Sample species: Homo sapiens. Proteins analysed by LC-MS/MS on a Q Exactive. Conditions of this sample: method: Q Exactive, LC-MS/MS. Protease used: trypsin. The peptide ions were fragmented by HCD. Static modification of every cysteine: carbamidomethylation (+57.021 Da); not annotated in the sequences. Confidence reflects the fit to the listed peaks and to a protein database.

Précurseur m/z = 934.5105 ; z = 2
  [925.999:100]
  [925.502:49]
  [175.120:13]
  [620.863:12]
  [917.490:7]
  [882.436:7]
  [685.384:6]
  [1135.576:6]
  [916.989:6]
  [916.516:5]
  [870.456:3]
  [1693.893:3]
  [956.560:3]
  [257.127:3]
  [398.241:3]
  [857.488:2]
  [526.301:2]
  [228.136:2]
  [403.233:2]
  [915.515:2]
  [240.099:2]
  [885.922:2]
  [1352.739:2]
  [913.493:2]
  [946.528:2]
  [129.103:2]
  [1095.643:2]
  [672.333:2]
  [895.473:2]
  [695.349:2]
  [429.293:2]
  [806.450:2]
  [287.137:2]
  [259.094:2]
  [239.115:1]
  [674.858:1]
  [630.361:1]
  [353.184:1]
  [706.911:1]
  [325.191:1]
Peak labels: y1 = 175.120; y3 = 403.233; y5 = 630.361; y7 = 857.488; y8 = 956.560; y10^2 = 620.863; y11^2 = 685.384; y13^2 = 806.450; b2 = 257.127; b14 = 1693.893; y2-17 = 287.137; y9-17 = 1095.643; y11-17 = 1352.739; b2-18 = 239.115; b2-17 = 240.099; b3-17 = 353.184; b11-18^2 = 674.858; p-18^2 = 925.502; p-17^2 = 925.999; int(VQ) = 228.136; int(EE) = 259.094
Candidate: QQIEEQRVQVQVVER - firm
Elemental formula: C78H134N26O27
Mass error: +8.2 ppm
Cleavages seen: 8 of 14
Protein: Flotillin-1 (FLOT1, O75955)
Species: Homo sapiens
Precursor neutral mass: 1867.006 Da